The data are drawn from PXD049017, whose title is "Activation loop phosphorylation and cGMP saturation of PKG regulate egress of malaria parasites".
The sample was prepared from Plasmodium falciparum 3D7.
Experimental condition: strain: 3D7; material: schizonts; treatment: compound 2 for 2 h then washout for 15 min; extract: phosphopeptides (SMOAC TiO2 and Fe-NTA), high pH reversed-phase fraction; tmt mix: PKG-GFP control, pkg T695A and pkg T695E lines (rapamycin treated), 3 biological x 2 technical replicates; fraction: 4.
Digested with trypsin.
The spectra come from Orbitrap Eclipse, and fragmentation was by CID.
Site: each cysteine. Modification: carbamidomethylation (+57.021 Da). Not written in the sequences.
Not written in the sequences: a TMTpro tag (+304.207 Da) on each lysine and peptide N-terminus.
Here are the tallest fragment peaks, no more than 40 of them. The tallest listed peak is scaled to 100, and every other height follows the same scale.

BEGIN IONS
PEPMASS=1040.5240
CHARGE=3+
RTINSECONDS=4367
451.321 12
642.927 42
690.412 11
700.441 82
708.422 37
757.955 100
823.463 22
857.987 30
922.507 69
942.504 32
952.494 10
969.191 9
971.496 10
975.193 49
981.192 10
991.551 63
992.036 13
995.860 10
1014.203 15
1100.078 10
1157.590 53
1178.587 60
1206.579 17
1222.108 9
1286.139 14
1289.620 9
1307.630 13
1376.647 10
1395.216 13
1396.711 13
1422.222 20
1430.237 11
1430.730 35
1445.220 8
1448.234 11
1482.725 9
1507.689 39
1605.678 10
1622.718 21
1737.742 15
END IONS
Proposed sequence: KKDDDMS[Phospho]EPEEDEQK
Conf.: 99%
Lower-ranked matches: -
Mods: phosphorylation on S7; Formula: C104[13C]28H216N23[15N]8O49PS; Bonds covered: 8 of 14; Species: Plasmodium falciparum
Identified fragments: y1+ (451.321) | y3+ (708.422) | y5+ (952.494) | y7+ (1178.587) | y8+ (1307.630) | y10+ (1605.678) | b3++ (642.927) | b4++ (700.441) | b5++ (757.955) | b8++ (971.496) | b12++ (1206.579) | y3-H2O+ (690.412) | y8-H2O+ (1289.620) | y9-H3PO4+ (1376.647) | y10-H3PO4+ (1507.689) | y11-H3PO4+ (1622.718) | y12-H3PO4+ (1737.742) | b7-H3PO4++ (857.987) | b8-H3PO4++ (922.507) | b11-H3PO4++ (1100.078) | b12-H3PO4++ (1157.590) | b13-H3PO4++ (1222.108) | b14-H3PO4++ (1286.139)